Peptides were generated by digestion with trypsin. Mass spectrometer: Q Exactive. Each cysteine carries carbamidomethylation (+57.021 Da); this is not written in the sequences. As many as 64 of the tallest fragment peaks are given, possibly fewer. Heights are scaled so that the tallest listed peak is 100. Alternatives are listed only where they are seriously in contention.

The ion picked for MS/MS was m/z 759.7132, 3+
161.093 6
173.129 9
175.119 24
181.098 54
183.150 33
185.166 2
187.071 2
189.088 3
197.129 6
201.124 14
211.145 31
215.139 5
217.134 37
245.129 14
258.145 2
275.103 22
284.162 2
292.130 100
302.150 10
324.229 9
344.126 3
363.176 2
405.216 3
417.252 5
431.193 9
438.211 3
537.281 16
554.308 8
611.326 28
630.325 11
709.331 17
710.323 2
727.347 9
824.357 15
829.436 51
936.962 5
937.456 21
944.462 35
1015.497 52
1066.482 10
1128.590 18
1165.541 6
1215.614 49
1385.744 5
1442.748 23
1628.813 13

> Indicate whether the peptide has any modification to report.
Nope.

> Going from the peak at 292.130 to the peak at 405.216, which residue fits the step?
Observed difference: 113.086. Matching residue: leucine or isoleucine (L/I). Residue mass: 113.084.

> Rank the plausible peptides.
YQLPFGEGGLSLADAFGHLER [99%]

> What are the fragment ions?
173.129 = internal LS-CO; 175.119 = y1; 183.150 = internal LP-CO; 187.071 = internal GE; 201.124 = internal LS; 211.145 = internal LP; 217.134 = internal PF-CO; 245.129 = internal PF; 258.145 = internal GLS; 275.103 = b2-NH3; 292.130 = b2; 302.150 = internal PFG; 405.216 = b3; 417.252 = y3; 431.193 = internal PFGE; 537.281 = y4-NH3; 554.308 = y4; 611.326 = y5; 829.436 = y7; 936.962 = y18²⁺; 944.462 = y8; 1015.497 = y9; 1128.590 = y10; 1215.614 = y11; 1385.744 = y13; 1442.748 = y14; 1628.813 = y16

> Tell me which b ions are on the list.
b2 and b3.

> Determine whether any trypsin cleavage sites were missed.
None present.

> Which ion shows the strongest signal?
m/z 292.130, ion b2, the first 2 residues (YQ), charge 1+.